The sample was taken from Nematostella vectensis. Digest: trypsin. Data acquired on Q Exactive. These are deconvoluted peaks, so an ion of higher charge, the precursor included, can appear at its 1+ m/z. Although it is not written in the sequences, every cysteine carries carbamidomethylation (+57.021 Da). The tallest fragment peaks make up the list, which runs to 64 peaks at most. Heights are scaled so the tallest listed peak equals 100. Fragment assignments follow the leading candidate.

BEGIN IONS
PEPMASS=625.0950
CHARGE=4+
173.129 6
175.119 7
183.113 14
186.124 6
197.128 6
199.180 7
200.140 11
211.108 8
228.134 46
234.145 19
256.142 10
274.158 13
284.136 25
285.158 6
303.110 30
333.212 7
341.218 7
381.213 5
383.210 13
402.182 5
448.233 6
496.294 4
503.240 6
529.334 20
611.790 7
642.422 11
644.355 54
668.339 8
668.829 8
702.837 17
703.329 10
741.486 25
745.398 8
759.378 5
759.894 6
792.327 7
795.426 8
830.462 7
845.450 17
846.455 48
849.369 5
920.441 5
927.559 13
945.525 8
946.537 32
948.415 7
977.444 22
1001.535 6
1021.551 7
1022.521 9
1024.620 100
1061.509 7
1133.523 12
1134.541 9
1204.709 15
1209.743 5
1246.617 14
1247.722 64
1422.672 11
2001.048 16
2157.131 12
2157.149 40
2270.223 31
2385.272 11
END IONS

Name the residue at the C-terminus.
The residue is lysine (K).

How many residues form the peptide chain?
A total of 23 residues.

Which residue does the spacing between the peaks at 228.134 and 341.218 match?
The gap equals 113.084 and corresponds to leucine or isoleucine (L/I), which has a residue mass of 113.084.

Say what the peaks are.
234.145  y2 +SK
333.212  y3 +V
529.334  y5 +PV
642.422  y6 +L
741.486  y7 +V
927.559  y8 +W
1024.620  y9 +P
1209.743  y11 +GK
2001.048  y18
2157.149  y20 +GV
2270.223  y21 +L
795.426  y22³⁺ +N
228.134  b2 +IN
341.218  b3 +L
846.455  y15-H2O²⁺
211.108  b2-NH3
381.213  b4-NH3
200.140  a2
186.124  GK internal
197.128  PV internal
256.142  PW-CO internal
284.136  PW internal
285.158  NLG internal
383.210  PWV internal
448.233  GAYR internal
496.294  PWVL internal

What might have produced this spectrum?
INLGVGAYRDNDGKPWVLPVVSK 99%

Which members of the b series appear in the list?
b2 and b3.

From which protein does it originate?
Aspartate aminotransferase (NEMVEDRAFT_v1g246662, A7SPW2), residues 34 to 56.

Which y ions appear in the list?
y2, y3, y5, y6, y7, y8, y9, y11, y18, y20, y21 and y22.